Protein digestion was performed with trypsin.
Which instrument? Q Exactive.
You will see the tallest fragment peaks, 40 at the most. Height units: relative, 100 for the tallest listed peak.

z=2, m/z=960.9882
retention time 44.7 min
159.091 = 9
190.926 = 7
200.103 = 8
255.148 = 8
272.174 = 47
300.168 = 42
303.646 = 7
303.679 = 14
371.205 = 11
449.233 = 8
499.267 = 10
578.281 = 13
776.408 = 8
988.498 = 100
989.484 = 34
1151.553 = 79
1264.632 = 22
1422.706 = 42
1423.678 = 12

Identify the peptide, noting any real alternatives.
* WLAQGTIYPDVVESGGTK (secure, 99%)

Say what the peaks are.
159.091 Imm-W, 200.103 AQ internal, 272.174 a2, 300.168 b2, 371.205 b3, 449.233 y5, 499.267 b4, 578.281 y6, 776.408 y8, 988.498 y10, 1151.553 y11, 1264.632 y12, 1422.706 y14

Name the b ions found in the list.
b2, b3 and b4.

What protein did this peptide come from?
GMP synthase [glutamine-hydrolyzing] (guaA, A0AAX2RRS5, Burkholderia cepacia), residues 326 to 343 (shared; other genes: 1).